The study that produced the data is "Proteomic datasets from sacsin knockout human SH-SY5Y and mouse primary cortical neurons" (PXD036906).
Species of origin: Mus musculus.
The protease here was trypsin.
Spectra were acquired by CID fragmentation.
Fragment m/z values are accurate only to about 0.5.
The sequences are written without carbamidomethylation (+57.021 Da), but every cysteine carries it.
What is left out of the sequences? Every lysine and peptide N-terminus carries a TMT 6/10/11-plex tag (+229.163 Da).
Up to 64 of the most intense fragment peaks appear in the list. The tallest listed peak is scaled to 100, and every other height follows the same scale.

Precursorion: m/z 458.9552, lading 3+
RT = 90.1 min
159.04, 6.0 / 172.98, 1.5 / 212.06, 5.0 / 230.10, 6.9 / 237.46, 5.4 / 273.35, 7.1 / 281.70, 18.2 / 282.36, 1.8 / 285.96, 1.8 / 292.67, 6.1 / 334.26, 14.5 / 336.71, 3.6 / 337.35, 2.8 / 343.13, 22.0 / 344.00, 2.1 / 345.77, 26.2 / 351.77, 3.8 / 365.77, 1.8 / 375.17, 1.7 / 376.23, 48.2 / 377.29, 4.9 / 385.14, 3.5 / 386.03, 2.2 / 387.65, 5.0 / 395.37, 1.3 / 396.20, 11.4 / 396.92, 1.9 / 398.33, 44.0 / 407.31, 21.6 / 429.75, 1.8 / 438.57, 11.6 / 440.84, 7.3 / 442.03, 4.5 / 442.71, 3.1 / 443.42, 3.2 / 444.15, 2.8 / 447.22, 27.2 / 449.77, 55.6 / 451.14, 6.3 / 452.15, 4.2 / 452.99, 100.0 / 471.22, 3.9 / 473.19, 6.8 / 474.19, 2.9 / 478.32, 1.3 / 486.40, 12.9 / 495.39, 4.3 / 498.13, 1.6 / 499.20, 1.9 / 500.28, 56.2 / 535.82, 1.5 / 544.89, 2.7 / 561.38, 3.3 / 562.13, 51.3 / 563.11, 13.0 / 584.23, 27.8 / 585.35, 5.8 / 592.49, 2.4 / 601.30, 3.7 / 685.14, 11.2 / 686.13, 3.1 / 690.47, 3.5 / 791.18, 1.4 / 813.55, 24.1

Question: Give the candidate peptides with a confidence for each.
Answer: QLLTQWK
P(correct): 99%

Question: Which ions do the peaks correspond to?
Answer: imm. W at 159.04 | y2++ at 281.70 | b4-H2O++ at 334.26 | b4++ at 343.13 | y3++ at 345.77 | y1 at 376.23 | y1 isotope at 377.29 | y4++ at 396.20 | b5-H2O++ at 398.33 | b5++ at 407.31 | b2 at 471.22 | b6++ at 500.28 | y2 at 562.13 | y2 isotope at 563.11 | b3 at 584.23 | b3 isotope at 585.35 | b4 at 685.14 | b4 isotope at 686.13 | y3 at 690.47 | b5 at 813.55

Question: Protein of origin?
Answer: Phospholipid phosphatase-related protein type 4 (Plppr4, Q7TME0), residues 447 to 453; number of other genes with the same peptide: 1.

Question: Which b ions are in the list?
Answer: b2, b3, b4, b5 and b6.